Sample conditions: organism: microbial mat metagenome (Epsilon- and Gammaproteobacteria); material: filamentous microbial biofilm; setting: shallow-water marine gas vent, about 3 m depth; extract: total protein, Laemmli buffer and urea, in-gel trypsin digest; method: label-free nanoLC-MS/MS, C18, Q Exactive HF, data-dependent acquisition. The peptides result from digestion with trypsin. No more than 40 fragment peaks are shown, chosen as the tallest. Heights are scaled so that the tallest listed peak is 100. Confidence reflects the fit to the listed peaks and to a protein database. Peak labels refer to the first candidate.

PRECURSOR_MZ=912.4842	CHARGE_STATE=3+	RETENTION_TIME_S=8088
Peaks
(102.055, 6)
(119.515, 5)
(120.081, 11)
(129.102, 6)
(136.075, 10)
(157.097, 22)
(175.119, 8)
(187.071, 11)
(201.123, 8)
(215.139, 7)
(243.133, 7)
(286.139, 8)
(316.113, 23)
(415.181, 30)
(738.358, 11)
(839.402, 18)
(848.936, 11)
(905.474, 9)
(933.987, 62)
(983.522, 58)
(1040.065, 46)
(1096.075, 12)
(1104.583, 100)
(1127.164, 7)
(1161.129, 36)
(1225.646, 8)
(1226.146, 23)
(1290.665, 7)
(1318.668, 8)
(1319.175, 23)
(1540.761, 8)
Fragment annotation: imm. E = 102.055 | imm. F = 120.081 | a2 = 129.102 | b2 = 157.097 | y1 = 175.119 | internal GE = 187.071 | internal TV = 201.123 | internal EI-CO = 215.139 | internal EI = 243.133 | b3 = 286.139 | internal GEE = 316.113 | b4 = 415.181 | y6 = 738.358 | y7 = 839.402 | y15 2+ = 848.936 | y16 2+ = 905.474 | y17 2+ = 933.987 | y18 2+ = 983.522 | y19 2+ = 1040.065 | y20-NH3 2+ = 1096.075 | y20 2+ = 1104.583 | y21 2+ = 1161.129 | y22 2+ = 1225.646 | y24 2+ = 1318.668 | y24 2+ isotope = 1319.175 | y14 = 1540.761
Potential peptides:
- VGEEIEIVGIRPTTTTTVTGVEMFR (99%)
Mods: none
Chemical formula: C119H199N31O40S
Theoretical neutral mass: 2734.4211 Da
Mass error: +3.5 ppm
Bond coverage: 14 of 24